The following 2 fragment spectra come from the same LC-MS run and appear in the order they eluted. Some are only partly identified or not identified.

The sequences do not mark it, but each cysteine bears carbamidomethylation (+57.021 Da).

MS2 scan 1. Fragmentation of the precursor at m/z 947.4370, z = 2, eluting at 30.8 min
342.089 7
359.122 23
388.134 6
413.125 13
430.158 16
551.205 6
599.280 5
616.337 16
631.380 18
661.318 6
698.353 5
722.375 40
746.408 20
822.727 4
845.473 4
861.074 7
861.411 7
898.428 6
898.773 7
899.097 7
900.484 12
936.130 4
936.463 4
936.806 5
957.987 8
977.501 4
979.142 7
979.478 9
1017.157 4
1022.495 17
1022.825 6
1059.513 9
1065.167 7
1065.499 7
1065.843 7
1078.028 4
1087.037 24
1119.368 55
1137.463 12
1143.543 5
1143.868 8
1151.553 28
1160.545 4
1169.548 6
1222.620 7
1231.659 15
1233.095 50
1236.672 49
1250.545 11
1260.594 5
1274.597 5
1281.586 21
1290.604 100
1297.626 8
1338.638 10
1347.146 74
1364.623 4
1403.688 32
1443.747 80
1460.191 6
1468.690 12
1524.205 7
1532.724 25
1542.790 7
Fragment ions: no assignments
First choice: unidentified

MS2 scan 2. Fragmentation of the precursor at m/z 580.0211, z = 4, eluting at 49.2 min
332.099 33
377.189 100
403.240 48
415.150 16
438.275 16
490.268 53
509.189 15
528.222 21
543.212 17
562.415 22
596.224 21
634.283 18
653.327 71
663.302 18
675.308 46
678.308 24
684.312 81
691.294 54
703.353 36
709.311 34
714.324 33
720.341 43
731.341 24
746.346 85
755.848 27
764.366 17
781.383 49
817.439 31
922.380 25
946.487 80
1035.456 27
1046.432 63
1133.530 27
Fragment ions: no assignments
First choice: unassigned

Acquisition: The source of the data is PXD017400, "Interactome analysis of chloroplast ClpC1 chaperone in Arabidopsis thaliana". The sample originates from Arabidopsis thaliana. Conditions of this sample: material: rosette leaf, StrepTactin affinity eluate. The proteins were cleaved with trypsin. Measurements were performed with Q Exactive as the instrument.